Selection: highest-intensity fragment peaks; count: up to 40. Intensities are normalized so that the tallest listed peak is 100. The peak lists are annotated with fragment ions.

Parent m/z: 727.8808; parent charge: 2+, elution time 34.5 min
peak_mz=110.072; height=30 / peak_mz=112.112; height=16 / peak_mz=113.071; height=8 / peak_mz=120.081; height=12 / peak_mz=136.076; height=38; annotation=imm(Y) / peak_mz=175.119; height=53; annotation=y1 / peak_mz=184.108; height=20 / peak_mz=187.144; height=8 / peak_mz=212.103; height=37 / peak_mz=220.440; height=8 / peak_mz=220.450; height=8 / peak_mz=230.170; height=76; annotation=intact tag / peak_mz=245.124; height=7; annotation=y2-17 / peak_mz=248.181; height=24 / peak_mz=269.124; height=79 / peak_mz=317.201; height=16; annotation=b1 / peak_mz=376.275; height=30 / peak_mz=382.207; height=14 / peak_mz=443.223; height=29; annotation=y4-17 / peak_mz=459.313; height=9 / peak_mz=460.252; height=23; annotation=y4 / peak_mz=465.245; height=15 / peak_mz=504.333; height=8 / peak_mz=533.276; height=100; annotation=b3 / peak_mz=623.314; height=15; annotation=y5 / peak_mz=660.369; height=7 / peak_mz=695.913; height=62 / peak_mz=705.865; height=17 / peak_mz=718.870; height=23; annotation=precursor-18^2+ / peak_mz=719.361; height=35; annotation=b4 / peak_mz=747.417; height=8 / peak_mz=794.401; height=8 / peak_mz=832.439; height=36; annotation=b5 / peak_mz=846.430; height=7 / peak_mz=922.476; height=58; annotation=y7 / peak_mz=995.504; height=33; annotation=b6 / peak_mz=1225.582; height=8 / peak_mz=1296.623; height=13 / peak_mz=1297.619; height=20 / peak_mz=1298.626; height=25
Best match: (tmt)-STDWLYPTSR
Probability correct: 0.99
Modified residues: a TMT 6/10/11-plex tag on the N-terminus; Calculated mass: 1453.7404 Da; Precursor error: +4.5 ppm; Intensity explained: 52%; Cleavages seen: 6 of 9; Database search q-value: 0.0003; From protein: Homoserine O-acetyltransferase (metXA, A0ABX6NGB7); Residues: 332-341; Specificity: one end was not made by the enzyme; Stretches of unproven order: T2-D3, P7-S9

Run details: The origin of the sample is Oceanidesulfovibrio marinus. Experimental condition: run type: fraction series; strain: CS1; material: cells. Digestion: trypsin. Data were collected with HCD fragmentation on Q Exactive Plus.